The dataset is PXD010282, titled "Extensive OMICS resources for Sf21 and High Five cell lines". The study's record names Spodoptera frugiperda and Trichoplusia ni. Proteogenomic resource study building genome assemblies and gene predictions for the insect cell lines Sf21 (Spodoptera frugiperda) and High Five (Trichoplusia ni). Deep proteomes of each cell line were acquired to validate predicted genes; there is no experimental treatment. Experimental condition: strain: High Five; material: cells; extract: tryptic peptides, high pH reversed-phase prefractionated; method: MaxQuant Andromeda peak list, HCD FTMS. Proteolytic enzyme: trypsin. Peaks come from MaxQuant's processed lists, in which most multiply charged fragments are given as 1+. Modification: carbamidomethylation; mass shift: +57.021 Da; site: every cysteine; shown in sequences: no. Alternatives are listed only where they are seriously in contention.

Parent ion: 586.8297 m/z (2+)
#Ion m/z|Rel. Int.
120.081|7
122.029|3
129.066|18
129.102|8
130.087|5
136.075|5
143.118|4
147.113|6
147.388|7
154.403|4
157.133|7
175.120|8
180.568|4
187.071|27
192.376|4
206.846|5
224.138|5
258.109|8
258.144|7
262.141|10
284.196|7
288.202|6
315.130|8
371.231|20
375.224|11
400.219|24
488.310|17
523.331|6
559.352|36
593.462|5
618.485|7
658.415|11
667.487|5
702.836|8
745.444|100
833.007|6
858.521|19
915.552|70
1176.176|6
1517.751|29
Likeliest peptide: AGEGLSVALIDK (prob. 0.99)
Modified residues: none
Formula: C51H89N13O18
Mass error: -0.0 ppm
Matched intensity: 70%
Bond coverage: 10 of 11
Species: Trichoplusia ni
Neutral mass: 1171.645 Da
Residues whose order the peaks leave open: A1-G2
Peak annotations: b2 at 129.07, y1-H2O at 129.10, y1-NH3 at 130.09, y1 at 147.11, internal GE at 187.07, b3 at 258.11, internal GLS at 258.14, y2 at 262.14, internal VAL at 284.20, b4 at 315.13, internal LSVA at 371.23, y3 at 375.22, y4 at 488.31, y5 at 559.35, y6 at 658.42, y7 at 745.44, y8 at 858.52, y9 at 915.55